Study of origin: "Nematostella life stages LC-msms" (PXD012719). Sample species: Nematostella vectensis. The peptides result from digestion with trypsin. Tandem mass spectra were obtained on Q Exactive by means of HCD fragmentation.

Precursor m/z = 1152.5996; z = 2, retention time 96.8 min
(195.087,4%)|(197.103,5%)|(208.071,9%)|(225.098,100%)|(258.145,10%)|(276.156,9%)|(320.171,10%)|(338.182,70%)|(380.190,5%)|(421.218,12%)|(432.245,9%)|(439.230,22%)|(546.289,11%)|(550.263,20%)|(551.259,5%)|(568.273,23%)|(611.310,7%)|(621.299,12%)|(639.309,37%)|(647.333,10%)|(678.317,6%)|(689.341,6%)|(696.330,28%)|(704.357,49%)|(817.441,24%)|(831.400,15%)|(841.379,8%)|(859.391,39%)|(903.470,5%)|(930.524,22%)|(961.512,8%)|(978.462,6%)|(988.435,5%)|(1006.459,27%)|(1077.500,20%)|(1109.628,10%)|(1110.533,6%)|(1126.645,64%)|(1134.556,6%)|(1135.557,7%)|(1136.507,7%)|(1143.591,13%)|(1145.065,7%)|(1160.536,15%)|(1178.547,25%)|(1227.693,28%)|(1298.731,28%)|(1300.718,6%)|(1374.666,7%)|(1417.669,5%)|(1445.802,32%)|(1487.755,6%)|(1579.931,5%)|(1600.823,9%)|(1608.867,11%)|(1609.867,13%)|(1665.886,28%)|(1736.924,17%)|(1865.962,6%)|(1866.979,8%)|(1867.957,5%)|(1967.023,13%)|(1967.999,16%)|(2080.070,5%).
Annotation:
  197.10 a2
  225.10 b2
  258.15 y2-H2O
  276.16 y2
  320.17 b3-H2O
  338.18 b3
  421.22 b4-H2O
  432.25 y4
  439.23 b4
  546.29 y5
  550.26 b5-H2O
  568.27 b5
  611.31 a6
  621.30 b6-H2O
  639.31 b6
  647.33 y6
  678.32 b7-H2O
  696.33 b7
  704.36 y7
  817.44 y8
  831.40 a8
  841.38 b8-H2O
  859.39 b8
  930.52 y9
  978.46 a9
  1006.46 b9
  1077.50 b10
  1109.63 y11-NH3
  1126.65 y11
  1143.59 p-H2O^2+
  1160.54 b11-H2O
  1178.55 b11
  1227.69 y12
  1298.73 y13
  1374.67 b13
  1445.80 y14
  1487.76 b14
  1600.82 b15
  1608.87 y15
  1609.87 y15 isotope
  1665.89 y16
  1736.92 y17
  1865.96 y18
  1866.98 y18 isotope
  1967.02 y19
Match: SHLTEAGYFATPVLLGTNGVEK
How sure: 0.99
Modified residues: none | Mass error: +2.1 ppm | Share of listed intensity explained: 88% | Order not fixed by the main ion series: S1-H2, P12-V13, G19-V20, E21-K22